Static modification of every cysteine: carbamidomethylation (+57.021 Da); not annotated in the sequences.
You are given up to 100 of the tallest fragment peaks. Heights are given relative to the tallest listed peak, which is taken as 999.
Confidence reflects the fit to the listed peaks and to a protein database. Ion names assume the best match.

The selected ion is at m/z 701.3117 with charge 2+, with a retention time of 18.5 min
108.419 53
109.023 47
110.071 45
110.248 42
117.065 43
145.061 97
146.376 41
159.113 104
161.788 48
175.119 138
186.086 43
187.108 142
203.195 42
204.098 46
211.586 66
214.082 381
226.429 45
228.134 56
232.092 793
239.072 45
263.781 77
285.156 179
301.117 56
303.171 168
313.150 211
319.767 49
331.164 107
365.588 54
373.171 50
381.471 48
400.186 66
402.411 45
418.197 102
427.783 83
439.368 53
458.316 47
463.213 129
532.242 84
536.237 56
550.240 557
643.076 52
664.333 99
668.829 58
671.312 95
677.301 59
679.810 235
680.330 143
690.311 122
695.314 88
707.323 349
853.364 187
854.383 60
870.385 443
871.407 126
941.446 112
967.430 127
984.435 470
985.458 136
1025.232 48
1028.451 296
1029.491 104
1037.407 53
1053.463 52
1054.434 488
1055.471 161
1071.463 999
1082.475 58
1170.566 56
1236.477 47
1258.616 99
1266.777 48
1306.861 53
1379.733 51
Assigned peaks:
175.12	y1 +R
463.21	y3 +CQ
550.24	y4 +S
707.32	y5 +R(+0.98)
870.39	y6 +Y
984.44	y7 +N
1071.46	y8 +S
536.24	y8 2+
145.06	b2 +SG
232.09	b3 +S
331.16	b4 +V
418.20	b5 +S
532.24	b6 +N
690.31	y5-NH3
853.36	y6-NH3
1053.46	y8-H2O
1054.43	y8-NH3
214.08	b3-H2O
313.15	b4-H2O
400.19	b5-H2O
677.30	b7-H2O
117.07	a2
204.10	a3
159.11	int SV-CO
187.11	int SV
Match: SGSVSNYR(+0.98)SCQR
Confidence: 99%
PTMs: citrullination on R8 | Chemical formula: C54H88N20O22S | Monoisotopic mass: 1400.6103 Da | Precursor error: -1.0 ppm | Intensity explained: 62% | Backbone bonds with an ion: 9 of 11 | Protein match: 5'-AMP-activated protein kinase catalytic subunit alpha-1 (PRKAA1, Q13131) | Location: 494-505 | Organism: Homo sapiens | Residues whose order the peaks leave open: S1-G2, C10-Q11

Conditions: The sample analysed here came from Homo sapiens. The protease here was trypsin. Fragmentation mode: HCD.